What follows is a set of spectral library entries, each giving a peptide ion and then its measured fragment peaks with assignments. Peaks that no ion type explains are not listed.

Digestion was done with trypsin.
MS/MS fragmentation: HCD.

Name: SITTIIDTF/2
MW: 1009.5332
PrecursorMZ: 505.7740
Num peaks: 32
74.0605 40 immonium T
86.0967 75 immonium L/I
88.0397 3 immonium D
120.0807 77 immonium F
166.0859 82 y1
173.1281 100 a2
185.0919 9 internal-TT-H2O
187.1439 6 internal-IT-CO
189.0864 13 internal-DT-CO
197.1289 2 internal-IT-H2O
199.1808 4 internal-II-CO
201.1229 32 b2
203.1020 7 internal-TT
215.1395 9 internal-IT
217.0813 16 internal-DT
227.1754 3 internal-II
229.1181 6 internal-ID
249.1229 7 y2-H2O
267.1330 26 y2
284.1592 6 b3-H2O
298.1753 22 internal-ITT-H2O
302.1706 6 b3
316.1853 9 internal-ITT
330.1653 5 internal-IDT
342.2015 3 internal-IID
364.1493 10 y3-H2O
385.2070 25 b4-H2O
403.2183 5 b4
429.2697 3 internal-ITTI
477.2330 5 y4-H2O
498.2910 12 b5-H2O
516.3018 4 b5
Assignment confidence: confident, 99%

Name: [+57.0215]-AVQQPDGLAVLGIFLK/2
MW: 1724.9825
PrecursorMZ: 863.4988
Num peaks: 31
120.0803 10 immonium F
129.0652 9 b1
129.1010 4 y1-H2O
130.0851 4 y1-NH3
147.1123 5 y1
200.1385 100 a2
213.0864 6 internal-PD
226.1170 3 internal-QP
228.1333 48 b2
242.1848 3 y2-H2O
257.1232 24 internal-QQ
260.1960 5 y2
270.1070 9 internal-PDG
318.1787 5 internal-GIF
341.2160 4 internal-GLAV
356.1914 17 b3
383.1894 5 internal-PDGL
407.2636 14 y3
431.2639 3 internal-LGIF
454.2286 6 internal-PDGLA
484.2495 4 b4
520.3494 3 y4
553.2963 9 internal-PDGLAV
577.3685 14 y5
690.4529 13 y6
789.5214 7 y7
860.5557 11 y8
1030.6637 8 y10
1242.7406 29 y12
1353.7821 5 y13-NH3
1481.8234 3 y14-NH3
Assignment confidence: probable, 90%